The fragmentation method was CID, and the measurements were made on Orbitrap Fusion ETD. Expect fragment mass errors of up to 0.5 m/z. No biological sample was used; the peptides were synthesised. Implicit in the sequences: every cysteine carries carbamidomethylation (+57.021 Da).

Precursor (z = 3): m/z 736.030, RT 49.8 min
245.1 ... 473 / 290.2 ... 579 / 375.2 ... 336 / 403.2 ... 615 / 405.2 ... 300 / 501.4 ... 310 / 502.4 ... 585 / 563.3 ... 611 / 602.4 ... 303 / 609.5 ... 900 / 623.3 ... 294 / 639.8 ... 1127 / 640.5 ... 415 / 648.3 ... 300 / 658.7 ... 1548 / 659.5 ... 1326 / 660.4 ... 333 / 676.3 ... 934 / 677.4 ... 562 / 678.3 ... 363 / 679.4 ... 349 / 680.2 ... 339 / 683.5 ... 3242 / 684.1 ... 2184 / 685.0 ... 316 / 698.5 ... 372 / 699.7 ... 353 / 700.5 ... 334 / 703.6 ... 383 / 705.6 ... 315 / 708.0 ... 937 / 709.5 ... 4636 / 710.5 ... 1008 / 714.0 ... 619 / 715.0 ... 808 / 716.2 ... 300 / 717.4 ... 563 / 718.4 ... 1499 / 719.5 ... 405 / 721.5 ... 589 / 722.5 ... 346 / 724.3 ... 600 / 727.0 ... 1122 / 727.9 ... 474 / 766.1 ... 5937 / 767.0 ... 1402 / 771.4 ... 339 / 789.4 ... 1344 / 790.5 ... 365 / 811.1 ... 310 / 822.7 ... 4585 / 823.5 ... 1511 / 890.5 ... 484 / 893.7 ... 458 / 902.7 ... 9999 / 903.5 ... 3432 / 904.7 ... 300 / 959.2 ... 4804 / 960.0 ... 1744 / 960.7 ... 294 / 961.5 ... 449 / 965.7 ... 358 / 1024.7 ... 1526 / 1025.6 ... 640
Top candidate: SAMLCILTVPAAMTSHDLM[+15.9949]K
Probability: 55%
Also possible: SAMLCILTVPAAM[+15.9949]TSHDLMK [35%]
Marked peaks, taking the likeliest candidate:
m/z 609.5: y(11)^2+
m/z 658.7: y(12)^2+ +V
m/z 709.5: y(13)^2+ +T
m/z 766.1: y(14)^2+ +L
m/z 822.7: y(15)^2+ +I
m/z 902.7: y(16)^2+ +C
m/z 959.2: y(17)^2+ +L
m/z 639.8: y(17)^3+
m/z 1024.7: y(18)^2+ +M
m/z 683.5: y(18)^3+
m/z 290.2: b(3) +SAM
m/z 403.2: b(4) +L
m/z 563.3: b(5) +C
m/z 676.3: b(6) +I
m/z 789.4: b(7) +L
m/z 890.5: b(8) +T
m/z 771.4: b(7)-H2O
m/z 790.5: b(7) 13C